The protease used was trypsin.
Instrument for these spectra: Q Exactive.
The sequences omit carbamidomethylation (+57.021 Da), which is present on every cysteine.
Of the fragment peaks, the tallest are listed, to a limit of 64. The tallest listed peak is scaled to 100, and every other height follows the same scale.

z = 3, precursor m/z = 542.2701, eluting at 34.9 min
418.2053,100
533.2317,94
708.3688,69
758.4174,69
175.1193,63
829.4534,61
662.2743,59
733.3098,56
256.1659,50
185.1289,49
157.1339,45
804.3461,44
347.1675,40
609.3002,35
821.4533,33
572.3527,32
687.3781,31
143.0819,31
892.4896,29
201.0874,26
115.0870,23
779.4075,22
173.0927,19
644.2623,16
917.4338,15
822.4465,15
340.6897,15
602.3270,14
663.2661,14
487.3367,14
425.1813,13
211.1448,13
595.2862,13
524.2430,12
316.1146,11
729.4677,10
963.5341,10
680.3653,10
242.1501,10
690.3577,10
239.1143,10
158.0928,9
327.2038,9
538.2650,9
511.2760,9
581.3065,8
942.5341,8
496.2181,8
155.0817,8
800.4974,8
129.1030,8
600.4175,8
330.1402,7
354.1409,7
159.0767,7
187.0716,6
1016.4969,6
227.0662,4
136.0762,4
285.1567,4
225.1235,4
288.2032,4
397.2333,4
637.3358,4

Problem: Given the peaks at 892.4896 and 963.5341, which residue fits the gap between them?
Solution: The distance between the peaks is 71.0445, which fits the residue mass of alanine (A), 71.0371.

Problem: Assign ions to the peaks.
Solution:
- y4, 418.21
- y5, 533.23
- b7, 708.37
- y1, 175.12
- y6, 662.27
- y7, 733.31
- internal-LAA, 256.17
- b2, 185.13
- a2, 157.13
- y8, 804.35
- y3, 347.17
- b6, 609.30
- b8, 821.45
- internal-AA, 143.08
- b9, 892.49
- internal-AE, 201.09
- internal-AA-CO, 115.09
- internal-AT, 173.09
- y6-H2O, 644.26
- y9, 917.43
- internal-ATDH, 425.18
- internal-AED, 316.11
- b10, 963.53
- b7-H2O, 690.36
- y1-NH3, 158.09
- b5, 538.27
- a6, 581.31
- internal-AT-H2O, 155.08
- y3-NH3, 330.14
- internal-TDH, 354.14
- internal-DA-CO, 159.08
- internal-DA, 187.07
- y10, 1016.50

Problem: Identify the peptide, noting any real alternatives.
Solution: {"LATDHAVLAAEDAGDR": 0.99}

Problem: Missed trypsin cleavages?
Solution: No missed cleavages.

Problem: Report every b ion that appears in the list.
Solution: b2, b5, b6, b7, b8, b9 and b10.

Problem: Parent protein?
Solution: Diaminopimelate epimerase (dapF, A1AZ15), residues 105 to 120.

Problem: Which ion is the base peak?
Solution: What appears at m/z 418.2053 is y4, namely the last 4 residues (AGDR), charge 1+.